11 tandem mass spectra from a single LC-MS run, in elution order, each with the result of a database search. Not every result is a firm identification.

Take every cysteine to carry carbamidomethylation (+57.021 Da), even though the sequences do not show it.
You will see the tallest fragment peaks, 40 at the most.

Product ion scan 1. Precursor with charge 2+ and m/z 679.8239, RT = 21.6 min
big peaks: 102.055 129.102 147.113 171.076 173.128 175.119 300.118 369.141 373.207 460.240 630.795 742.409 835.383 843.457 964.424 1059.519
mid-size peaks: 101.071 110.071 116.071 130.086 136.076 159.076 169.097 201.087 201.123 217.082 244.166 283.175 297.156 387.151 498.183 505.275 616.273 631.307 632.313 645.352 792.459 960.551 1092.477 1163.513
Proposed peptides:
- (+27.99)-AAESETPGKSPEK 90%
Annotated peaks: 147.11 [y1]; 373.21 [y3]; 460.24 [y4]; 645.35 [y6]; 742.41 [y7]; 843.46 [y8]; 1059.52 [y10]; 171.08 [b2]; 300.12 [b3]; 387.15 [b4]; 129.10 [y1-H2O]; 130.09 [y1-NH3]; 369.14 [b4-H2O]; 498.18 [b5-H2O]; 201.09 [int(AE)]; 217.08 [int(ES)]; 283.18 [int(PGK)]; 102.06 [immonium E]

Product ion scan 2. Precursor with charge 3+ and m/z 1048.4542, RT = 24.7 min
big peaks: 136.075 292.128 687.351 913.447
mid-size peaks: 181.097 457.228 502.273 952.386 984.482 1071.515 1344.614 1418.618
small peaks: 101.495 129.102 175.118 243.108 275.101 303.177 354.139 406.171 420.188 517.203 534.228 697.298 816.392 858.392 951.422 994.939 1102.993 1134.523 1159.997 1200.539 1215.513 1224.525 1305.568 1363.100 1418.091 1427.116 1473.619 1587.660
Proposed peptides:
- YQQNYQNSESGEKNEGSESAPEGQAQQR 99%
Annotated peaks: 175.12 [y1]; 303.18 [y2]; 502.27 [y4]; 687.35 [y6]; 816.39 [y7]; 913.45 [y8]; 457.23 [y8²⁺]; 984.48 [y9]; 1071.52 [y10]; 1200.54 [y11]; 1344.61 [y13]; 858.39 [y16²⁺]; 951.42 [y18²⁺]; 994.94 [y19²⁺]; 1102.99 [y21²⁺]; 1160.00 [y22²⁺]; 1305.57 [y24²⁺]; 292.13 [b2]; 420.19 [b3]; 534.23 [b4]; 697.30 [b5]; 1215.51 [y23-NH3²⁺]; 1418.09 [y26-NH3²⁺]; 275.10 [b2-NH3]; 517.20 [b4-NH3]; 243.11 [int(QN)]; 406.17 [int(QNY)]; 136.08 [immonium Y]

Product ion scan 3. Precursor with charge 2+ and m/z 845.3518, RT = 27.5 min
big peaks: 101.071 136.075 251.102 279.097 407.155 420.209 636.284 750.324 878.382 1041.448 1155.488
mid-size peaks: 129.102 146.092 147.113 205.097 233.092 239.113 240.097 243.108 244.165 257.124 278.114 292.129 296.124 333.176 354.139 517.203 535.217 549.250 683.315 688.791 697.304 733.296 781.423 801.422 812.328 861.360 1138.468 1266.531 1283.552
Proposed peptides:
- N(+0.98)YQQNYQNSESGEK 98%
Annotated peaks: 147.11 [y1]; 333.18 [y3]; 420.21 [y4]; 549.25 [y5]; 636.28 [y6]; 750.32 [y7]; 878.38 [y8]; 1041.45 [y9]; 1155.49 [y10]; 1283.55 [y11]; 279.10 [b2]; 407.16 [b3]; 535.22 [b4]; 812.33 [b6]; 129.10 [y1-H2O]; 733.30 [y7-NH3]; 861.36 [y8-NH3]; 1138.47 [y10-NH3]; 1266.53 [y11-NH3]; 697.30 [y12-H2O²⁺]; 517.20 [b4-H2O]; 251.10 [a2]; 243.11 [int(QN)]; 257.12 [int(QQ)]; 278.11 [int(NY)]; 292.13 [int(YQ)]; 101.07 [immonium Q]; 136.08 [immonium Y]

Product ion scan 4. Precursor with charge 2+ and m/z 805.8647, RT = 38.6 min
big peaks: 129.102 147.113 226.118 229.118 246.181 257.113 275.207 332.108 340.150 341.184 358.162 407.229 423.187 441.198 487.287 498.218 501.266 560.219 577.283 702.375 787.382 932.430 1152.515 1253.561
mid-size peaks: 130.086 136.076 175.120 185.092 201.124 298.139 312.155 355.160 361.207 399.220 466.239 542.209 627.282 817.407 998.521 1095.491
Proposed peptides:
- (+27.99)-DLTTGYDDSQPDKK 85%
Annotated peaks: 147.11 [y1]; 275.21 [y2]; 487.29 [y4]; 702.38 [y6]; 817.41 [y7]; 932.43 [y8]; 1095.49 [y9]; 1152.52 [y10]; 1253.56 [y11]; 627.28 [y11²⁺]; 257.11 [b2]; 358.16 [b3]; 129.10 [y1-H2O]; 130.09 [y1-NH3]; 340.15 [b3-H2O]; 441.20 [b4-H2O]; 498.22 [b5-H2O]; 229.12 [a2]; 226.12 [int(QP)]; 341.18 [int(PDK)]; 423.19 [int(TTGY)]; 136.08 [immonium Y]

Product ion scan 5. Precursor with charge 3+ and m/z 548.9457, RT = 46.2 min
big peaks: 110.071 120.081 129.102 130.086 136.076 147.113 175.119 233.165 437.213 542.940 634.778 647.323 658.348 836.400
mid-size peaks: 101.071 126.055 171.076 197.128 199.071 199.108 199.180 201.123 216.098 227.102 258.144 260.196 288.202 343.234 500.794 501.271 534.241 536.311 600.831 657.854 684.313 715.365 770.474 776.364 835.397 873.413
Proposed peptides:
- QSN(+0.98)NEANLREEVLK 50%
- QSNN(+0.98)EANLREEVLK 45%
Same sequence; the site is what is uncertain.
Annotated peaks, taking the likeliest candidate: 147.11 [y1]; 260.20 [y2]; 500.79 [y8²⁺]; 536.31 [y9²⁺]; 600.83 [y10²⁺]; 657.85 [y11²⁺]; 715.37 [y12²⁺]; 216.10 [b2]; 129.10 [y1-H2O]; 130.09 [y1-NH3]; 199.07 [b2-NH3]; 634.78 [b11-H2O²⁺]; 684.31 [b12-H2O²⁺]; 101.07 [a1]; 542.94 [p-H2O³⁺]

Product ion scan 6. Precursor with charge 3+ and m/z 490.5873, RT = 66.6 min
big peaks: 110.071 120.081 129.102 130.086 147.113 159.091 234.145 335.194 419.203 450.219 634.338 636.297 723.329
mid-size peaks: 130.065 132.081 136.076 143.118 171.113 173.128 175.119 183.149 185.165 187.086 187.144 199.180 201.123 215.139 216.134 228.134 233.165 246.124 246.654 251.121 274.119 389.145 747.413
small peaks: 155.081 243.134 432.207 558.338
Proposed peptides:
- KMFIGGLSWDTSK 99%
Annotated peaks: 147.11 [y1]; 234.15 [y2]; 335.19 [y3]; 450.22 [y4]; 636.30 [y5]; 723.33 [y6]; 634.34 [b6]; 747.41 [b7]; 129.10 [y1-H2O]; 130.09 [y1-NH3]; 216.13 [y2-H2O]; 159.09 [y3-H2O²⁺]; 432.21 [y4-H2O]; 143.12 [int(IG-CO)]; 171.11 [int(IG)]; 173.13 [int(LS-CO)]; 201.12 [int(LS)]; 228.13 [int(IGG)]; 246.12 [int(SW-CO)]; 274.12 [int(SW)]; 389.15 [int(SWD)]; 120.08 [immonium F]

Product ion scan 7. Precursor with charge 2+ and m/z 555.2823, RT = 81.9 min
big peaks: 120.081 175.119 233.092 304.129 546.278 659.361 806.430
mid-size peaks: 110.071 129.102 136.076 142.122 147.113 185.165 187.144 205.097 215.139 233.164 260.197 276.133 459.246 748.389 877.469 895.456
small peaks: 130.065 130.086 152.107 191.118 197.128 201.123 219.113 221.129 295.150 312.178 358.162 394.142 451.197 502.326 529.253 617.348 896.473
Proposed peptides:
- (+27.99)-GFAFISFHR 90%
Annotated peaks: 175.12 [y1]; 312.18 [y2]; 459.25 [y3]; 546.28 [y4]; 659.36 [y5]; 806.43 [y6]; 877.47 [y7]; 233.09 [b2]; 304.13 [b3]; 451.20 [b4]; 295.15 [y2-NH3]; 529.25 [y4-NH3]; 205.10 [a2]; 276.13 [a3]; 191.12 [int(FA-CO)]; 201.12 [int(IS)]; 219.11 [int(FA)]; 110.07 [immonium H]; 120.08 [immonium F]

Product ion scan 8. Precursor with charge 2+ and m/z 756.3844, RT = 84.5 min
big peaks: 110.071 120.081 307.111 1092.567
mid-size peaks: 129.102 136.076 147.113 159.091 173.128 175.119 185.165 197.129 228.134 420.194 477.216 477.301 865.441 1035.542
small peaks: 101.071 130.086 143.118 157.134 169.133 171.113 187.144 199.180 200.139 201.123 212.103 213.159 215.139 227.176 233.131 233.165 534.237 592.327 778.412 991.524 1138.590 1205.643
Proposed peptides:
- (+27.99)-MFIGGLSWDTTKK 85%
Annotated peaks: 147.11 [y1]; 477.30 [y4]; 592.33 [y5]; 778.41 [y6]; 865.44 [y7]; 1035.54 [y9]; 1092.57 [y10]; 1205.64 [y11]; 307.11 [b2]; 420.19 [b3]; 477.22 [b4]; 534.24 [b5]; 129.10 [y1-H2O]; 130.09 [y1-NH3]; 143.12 [int(IG-CO)]; 171.11 [int(IG)]; 173.13 [int(LS-CO)]; 201.12 [int(LS)]; 228.13 [int(IGG)]; 120.08 [immonium F]; 159.09 [immonium W]

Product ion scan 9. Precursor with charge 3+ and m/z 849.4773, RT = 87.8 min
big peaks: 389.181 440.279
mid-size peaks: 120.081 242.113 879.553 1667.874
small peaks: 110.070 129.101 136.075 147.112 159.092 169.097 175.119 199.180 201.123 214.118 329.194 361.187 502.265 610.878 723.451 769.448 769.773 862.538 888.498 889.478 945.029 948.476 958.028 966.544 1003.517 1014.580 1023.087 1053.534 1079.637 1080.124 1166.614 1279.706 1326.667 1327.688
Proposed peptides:
- (+27.99)-NVFIIGATNRPDIIDPAILRPGR 40%
Annotated peaks: 175.12 [y1]; 329.19 [y3]; 879.55 [y8]; 440.28 [y8²⁺]; 610.88 [y11²⁺]; 966.54 [y18²⁺]; 1023.09 [y19²⁺]; 242.11 [b2]; 389.18 [b3]; 502.27 [b4]; 1667.87 [b15]; 958.03 [y18-NH3²⁺]; 1014.58 [y19-NH3²⁺]; 214.12 [a2]; 361.19 [a3]; 169.10 [int(PA)]; 120.08 [immonium F]

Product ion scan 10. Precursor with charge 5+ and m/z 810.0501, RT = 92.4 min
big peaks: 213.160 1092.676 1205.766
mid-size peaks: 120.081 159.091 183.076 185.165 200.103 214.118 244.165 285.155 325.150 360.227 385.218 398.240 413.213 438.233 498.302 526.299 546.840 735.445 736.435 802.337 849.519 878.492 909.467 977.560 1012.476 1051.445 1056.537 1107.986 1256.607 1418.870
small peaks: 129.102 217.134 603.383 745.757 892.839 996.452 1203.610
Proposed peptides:
- KEGN(+0.98)ASGVSLLEALDTILPPTRPTDKPLRLPLQDVYK 35%
Annotated peaks: 735.45 [y12²⁺]; 892.84 [y23³⁺]; 129.10 [y1-H2O]

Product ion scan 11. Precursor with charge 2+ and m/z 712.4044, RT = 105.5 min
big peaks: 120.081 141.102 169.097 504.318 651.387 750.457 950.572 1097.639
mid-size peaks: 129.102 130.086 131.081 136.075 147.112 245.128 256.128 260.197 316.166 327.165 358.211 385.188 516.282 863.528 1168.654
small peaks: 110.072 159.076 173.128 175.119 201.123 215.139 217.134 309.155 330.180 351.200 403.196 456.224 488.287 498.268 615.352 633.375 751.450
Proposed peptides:
- SAPAFSLVFPFLK 99%
Annotated peaks: 147.11 [y1]; 260.20 [y2]; 504.32 [y4]; 651.39 [y5]; 750.46 [y6]; 863.53 [y7]; 950.57 [y8]; 1097.64 [y9]; 633.38 [y11²⁺]; 159.08 [b2]; 256.13 [b3]; 327.17 [b4]; 129.10 [y1-H2O]; 130.09 [y1-NH3]; 309.16 [b4-H2O]; 456.22 [b5-H2O]; 131.08 [a2]; 141.10 [int(AP-CO)]; 169.10 [int(AP)]; 173.13 [int(SL-CO)]; 201.12 [int(SL)]; 217.13 [int(FP-CO)]; 245.13 [int(FP)]; 316.17 [int(PAF)]; 358.21 [int(PFL)]; 403.20 [int(PAFS)]; 516.28 [int(PAFSL)]; 615.35 [int(PAFSLV)]; 120.08 [immonium F]

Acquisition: The biological material was derived from Homo sapiens. The digest was prepared with trypsin. Measured on Q Exactive Plus (HCD).